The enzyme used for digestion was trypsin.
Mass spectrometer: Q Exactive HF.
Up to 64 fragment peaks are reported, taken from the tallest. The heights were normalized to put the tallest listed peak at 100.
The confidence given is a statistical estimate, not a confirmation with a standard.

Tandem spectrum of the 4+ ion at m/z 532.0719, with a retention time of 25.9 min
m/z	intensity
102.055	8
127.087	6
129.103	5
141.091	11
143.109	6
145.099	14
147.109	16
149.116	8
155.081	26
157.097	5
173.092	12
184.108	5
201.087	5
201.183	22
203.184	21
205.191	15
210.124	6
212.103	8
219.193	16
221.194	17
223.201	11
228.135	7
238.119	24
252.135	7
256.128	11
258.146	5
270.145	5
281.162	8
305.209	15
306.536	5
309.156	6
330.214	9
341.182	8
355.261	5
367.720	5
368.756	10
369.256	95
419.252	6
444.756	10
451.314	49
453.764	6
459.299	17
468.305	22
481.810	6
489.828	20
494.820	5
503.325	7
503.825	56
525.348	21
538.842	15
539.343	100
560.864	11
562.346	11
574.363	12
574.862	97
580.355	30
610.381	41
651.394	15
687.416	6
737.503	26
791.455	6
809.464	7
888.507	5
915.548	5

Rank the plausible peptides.
[+304.2054]-K[+304.2054]PTAAAAPGTAEK[+304.2054]
Est. probability: 99%

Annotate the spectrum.
ion	m/z
immonium E	102.055
int PG-CO	127.087
int PG	155.081
int TA	173.092
int AE	201.087
int PGT-H2O	238.119
int PTA-H2O	252.135
int PGT	256.128
int PTA	270.145
tag ion	305.209
int PTAA	341.182
y4-H2O++	367.720
b1++	369.256
y6-H2O++	444.756
y1	451.314
y6++	453.764
b3-H2O++	459.299
b3++	468.305
b4-H2O++	494.820
b4++	503.825
b5++	539.343
y2-H2O	562.346
b6++	574.862
y2	580.355
b7++	610.381
y3	651.394
b9++	687.416
b1	737.503
y5-H2O	791.455
y5	809.464
y6-H2O	888.507

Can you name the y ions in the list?
y1, y2, y3, y5 and y6.

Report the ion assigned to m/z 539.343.
The ion b5++ gives the peak at m/z 539.343; it corresponds to the first 5 residues (KPTAA), charge 2+.

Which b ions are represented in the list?
b1, b3, b4, b5, b6, b7 and b9.